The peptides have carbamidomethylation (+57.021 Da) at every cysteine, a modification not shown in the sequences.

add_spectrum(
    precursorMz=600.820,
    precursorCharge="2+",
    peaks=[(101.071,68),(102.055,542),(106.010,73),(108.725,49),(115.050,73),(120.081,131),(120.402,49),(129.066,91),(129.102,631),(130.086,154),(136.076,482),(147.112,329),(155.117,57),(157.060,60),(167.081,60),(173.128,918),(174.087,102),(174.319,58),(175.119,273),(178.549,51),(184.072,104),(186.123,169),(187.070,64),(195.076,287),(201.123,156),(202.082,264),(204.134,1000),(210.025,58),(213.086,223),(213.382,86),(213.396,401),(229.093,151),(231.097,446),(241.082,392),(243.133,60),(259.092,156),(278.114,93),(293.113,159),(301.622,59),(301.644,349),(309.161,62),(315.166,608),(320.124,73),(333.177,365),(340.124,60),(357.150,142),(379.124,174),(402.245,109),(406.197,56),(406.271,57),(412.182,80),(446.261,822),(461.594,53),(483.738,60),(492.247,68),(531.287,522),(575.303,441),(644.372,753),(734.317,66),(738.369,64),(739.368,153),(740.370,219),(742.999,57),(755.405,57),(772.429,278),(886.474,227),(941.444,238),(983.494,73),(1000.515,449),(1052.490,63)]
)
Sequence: SLNNQIENIR
Posterior probability: 99%
PTMs: none
Chemical formula: C49H85N17O18
Intensity explained: 35%
Bonds covered: 7 of 9
Residues the ladder does not order: S1-L2, N8-I9
Interpreted peaks: {"Imm-Q": 101.071, "Imm-E": 102.055, "a(2)": 173.128, "y(1)": 175.119, "b(2)": 201.123, "b(3)": 315.166, "NNQ internal": 357.150, "y(3)": 402.245, "b(4)-17": 412.182, "y(8)-17^2": 492.247, "y(4)": 531.287, "y(5)": 644.372, "y(6)-17": 755.405, "y(6)": 772.429, "y(7)": 886.474, "y(8)-17": 983.494, "y(8)": 1000.515}

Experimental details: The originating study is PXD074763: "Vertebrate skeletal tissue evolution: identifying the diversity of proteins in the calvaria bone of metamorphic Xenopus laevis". The material is from Xenopus laevis. Experimental condition: material: calvaria bone (frontoparietal); time: stage NF60 (metamorphic tadpole). Peptides were produced with trypsin as the protease. Acquisition instrument: Q Exactive HF-X. Processing: isotope clusters collapsed and converted to charge 1; other peaks left as measured.